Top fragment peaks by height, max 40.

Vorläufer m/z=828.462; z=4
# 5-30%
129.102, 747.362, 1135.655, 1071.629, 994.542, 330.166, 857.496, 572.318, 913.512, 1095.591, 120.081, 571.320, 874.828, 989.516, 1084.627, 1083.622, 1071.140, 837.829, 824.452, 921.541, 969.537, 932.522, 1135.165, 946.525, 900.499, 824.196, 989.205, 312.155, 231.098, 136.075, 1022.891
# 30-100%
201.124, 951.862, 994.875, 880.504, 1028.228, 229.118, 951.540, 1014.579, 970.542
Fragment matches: 201.12 a2, 229.12 b2, 231.10 int. TE, 312.16 b3-H2O, 330.17 b3, 824.20 precursor-NH3 4+, 824.45 precursor-NH3 4+ isotope, 857.50 y15 2+, 880.50 y22 3+, 913.51 y23 3+, 921.54 y16 2+, 951.54 y24 3+, 970.54 b25 3+, 994.54 y25 3+, 994.88 y25 3+ isotope, 1014.58 y17 2+, 1028.23 y26 3+, 1071.14 y18 2+, 1135.17 y19 2+
Potential peptides:
- DLTENVEQLQIWKSMQIIRDKAVAVLNR [90%]
PTMs: none
Theoretical neutral mass: 3309.7867 Da
Bond coverage: 11 of 27
Organism: Akkermansia muciniphila
Neutral mass: 3309.819 Da
Residues the ladder does not order: D1-L2, E7-L9, S14-V25, L26-R28

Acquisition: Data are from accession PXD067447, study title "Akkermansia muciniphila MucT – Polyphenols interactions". Material from Akkermansia muciniphila ATCC BAA-835 was analysed. Sample details: strain: MucT (ATCC BAA-835); material: cells; medium: basal medium; treatment: vehicle control; time: 12 h. The enzyme used for digestion was trypsin. The measurements used Orbitrap Exploris 480 as the mass spectrometer and HCD for fragmentation.